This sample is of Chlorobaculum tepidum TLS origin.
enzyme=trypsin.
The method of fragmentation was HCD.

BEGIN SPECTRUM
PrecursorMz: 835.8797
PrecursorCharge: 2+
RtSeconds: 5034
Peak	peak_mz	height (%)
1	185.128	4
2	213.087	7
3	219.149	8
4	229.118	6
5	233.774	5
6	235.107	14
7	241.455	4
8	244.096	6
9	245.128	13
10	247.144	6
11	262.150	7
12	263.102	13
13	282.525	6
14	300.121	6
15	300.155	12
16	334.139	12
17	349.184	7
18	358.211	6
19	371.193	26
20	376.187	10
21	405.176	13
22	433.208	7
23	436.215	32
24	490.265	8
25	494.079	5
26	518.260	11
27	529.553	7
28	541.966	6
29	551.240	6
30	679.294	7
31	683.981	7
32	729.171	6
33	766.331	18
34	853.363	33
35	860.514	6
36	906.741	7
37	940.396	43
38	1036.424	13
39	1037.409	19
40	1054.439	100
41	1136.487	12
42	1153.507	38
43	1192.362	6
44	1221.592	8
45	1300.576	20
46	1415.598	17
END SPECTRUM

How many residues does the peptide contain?
16 residues in total.

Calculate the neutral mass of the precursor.
That works out to 1669.745 Da: (m/z − 1.00728) × 2.

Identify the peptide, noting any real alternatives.
1. AALDFVNSSSQDSSSR - highly likely, 90%

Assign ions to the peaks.
internal-AL: 185.128
internal-FV-CO: 219.149
internal-LD: 229.118
internal-DF-CO: 235.107
internal-FV: 247.144
y2: 262.150
internal-DF: 263.102
internal-ALD: 300.155
y3: 349.184
b4: 371.193
internal-LDF: 376.187
y4: 436.215
a5: 490.265
b5: 518.260
y5: 551.240
y6: 679.294
y7: 766.331
y8: 853.363
y9: 940.396
y10-H2O: 1036.424
y10-NH3: 1037.409
y10: 1054.439
y11-NH3: 1136.487
y11: 1153.507
y12: 1300.576
y13: 1415.598

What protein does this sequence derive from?
DNA-directed DNA polymerase (CT2284, Q8KA84), residues 108 to 123.